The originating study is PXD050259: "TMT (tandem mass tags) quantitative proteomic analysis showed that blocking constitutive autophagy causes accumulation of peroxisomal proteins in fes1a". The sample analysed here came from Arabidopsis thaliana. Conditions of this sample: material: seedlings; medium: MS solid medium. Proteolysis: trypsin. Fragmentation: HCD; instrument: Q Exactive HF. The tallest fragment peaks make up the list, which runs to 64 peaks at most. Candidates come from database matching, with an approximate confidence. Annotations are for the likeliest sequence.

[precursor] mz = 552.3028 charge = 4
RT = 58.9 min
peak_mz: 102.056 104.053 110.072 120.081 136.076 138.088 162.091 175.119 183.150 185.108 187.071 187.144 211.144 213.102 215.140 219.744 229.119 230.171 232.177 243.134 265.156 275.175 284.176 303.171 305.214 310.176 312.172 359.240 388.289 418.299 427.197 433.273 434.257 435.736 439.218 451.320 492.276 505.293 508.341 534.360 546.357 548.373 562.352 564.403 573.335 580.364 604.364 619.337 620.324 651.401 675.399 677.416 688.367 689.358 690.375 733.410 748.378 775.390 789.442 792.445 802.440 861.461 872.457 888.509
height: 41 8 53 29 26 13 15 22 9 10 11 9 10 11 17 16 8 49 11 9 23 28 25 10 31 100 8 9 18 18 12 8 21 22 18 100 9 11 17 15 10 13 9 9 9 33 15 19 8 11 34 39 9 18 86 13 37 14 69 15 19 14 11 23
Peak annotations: y1+ +R = 175.119; y3+ +AL = 359.240; y5+ +VD = 573.335; y6+ +D = 688.367; y7+ +S = 775.390; y8+ +P = 872.457; b3+ +[TMTpro]-ALD = 604.364; b4+ +E = 733.410; b5++ +H = 435.736; b6++ +L = 492.276; Imm-E = 102.056; Imm-H = 110.072; cleaved tag = 305.214
Plausible peptides: {"[TMTpro]-ALDEHLITHPSDVDALR": 0.90}
Modifications: a TMTpro tag on the N-terminus | Theoretical neutral mass: 2205.1714 Da | Precursor mass error: +4.8 ppm | Explained intensity: 18%